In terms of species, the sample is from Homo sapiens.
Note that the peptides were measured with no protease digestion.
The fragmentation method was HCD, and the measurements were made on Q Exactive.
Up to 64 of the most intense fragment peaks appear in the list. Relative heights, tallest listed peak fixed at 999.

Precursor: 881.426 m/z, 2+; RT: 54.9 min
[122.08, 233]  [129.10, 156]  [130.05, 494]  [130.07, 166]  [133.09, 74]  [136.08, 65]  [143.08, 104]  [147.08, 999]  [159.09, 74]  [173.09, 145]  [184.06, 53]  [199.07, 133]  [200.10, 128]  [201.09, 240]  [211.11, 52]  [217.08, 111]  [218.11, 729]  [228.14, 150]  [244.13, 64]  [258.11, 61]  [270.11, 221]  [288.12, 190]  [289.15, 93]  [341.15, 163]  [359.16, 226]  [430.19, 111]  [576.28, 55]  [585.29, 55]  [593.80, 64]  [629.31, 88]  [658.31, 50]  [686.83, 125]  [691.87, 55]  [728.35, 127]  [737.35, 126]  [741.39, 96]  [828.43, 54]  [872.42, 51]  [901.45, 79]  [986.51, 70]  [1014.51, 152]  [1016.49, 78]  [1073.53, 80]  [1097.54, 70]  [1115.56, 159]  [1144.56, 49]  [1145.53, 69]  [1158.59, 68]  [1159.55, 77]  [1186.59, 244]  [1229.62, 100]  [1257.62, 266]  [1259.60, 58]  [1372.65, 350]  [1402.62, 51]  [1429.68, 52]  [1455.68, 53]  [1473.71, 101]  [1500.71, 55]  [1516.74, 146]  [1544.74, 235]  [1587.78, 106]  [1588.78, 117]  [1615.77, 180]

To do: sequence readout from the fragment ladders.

Precursor neutral mass is 1760.837 Da (m/z 881.426, charge state 2+).

y series, read from the C-terminus, starting from water plus a proton (19.018):
y1 147.08: +128.06 = Q
y2 218.11: +71.03 = A
y3 289.15: +71.04 = A
What remains between the final y ion and the whole peptide (MH+)? 1472.69 = an open gap

We read the b series from the N-terminus, starting from a proton (1.007):
b2 228.14: +227.13 = tentatively A + R, or L/I + N, or Q + V, order unknown
b(n) 585.29: +357.15 = an open gap
b(n) 741.39: +156.10 = R
b(n) 828.43: +87.04 = S
b(n) 1014.51: +186.08 = W
b(n) 1115.56: +101.05 = T
b(n) 1186.59: +71.03 = A
b(n) 1257.62: +71.03 = A
b(n) 1372.65: +115.03 = D
b(n) 1473.71: +101.06 = T
b(n) 1544.74: +71.03 = A
b(n) 1615.77: +71.03 = A
Subtract the last b ion from the whole peptide (MH+, less water): 128.06 = Q

These singly charged ions give only part of the sequence: [gap 227.13][gap 357.15]RSWTAADTAAQ.

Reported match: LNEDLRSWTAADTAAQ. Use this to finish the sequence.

227.13: LN, 227.127 by calculation
357.15: EDL, 357.154 by calculation
The peptide's calculated mass is 1760.833 Da.

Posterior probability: 99%
Peak assignments: 130.05 is y1-17, 143.08 is internal AA, 147.08 is y1, 159.09 is Imm-W, 173.09 is internal TA, 199.07 is internal DT-18, 200.10 is y2-18, 201.09 is y2-17, 211.11 is b2-17, 217.08 is internal DT, 218.11 is y2, 228.14 is b2, 244.13 is internal TAA, 258.11 is internal AAD, 270.11 is internal ADT-18, 288.12 is internal ADT, 289.15 is y3, 359.16 is internal TAAD, 585.29 is b5, 593.80 is b10(2+), 629.31 is b11(2+), 686.83 is b12(2+), 728.35 is b13-18(2+), 737.35 is b13(2+), 741.39 is b6, 828.43 is b7, 872.42 is precursor-18(2+), 986.51 is a8, 1014.51 is b8, 1097.54 is b9-18, 1115.56 is b9, 1158.59 is a10, 1159.55 is y11-18, 1186.59 is b10, 1257.62 is b11, 1372.65 is b12, 1455.68 is b13-18, 1473.71 is b13, 1516.74 is a14, 1544.74 is b14, 1587.78 is a15, 1588.78 is a15+i, 1615.77 is b15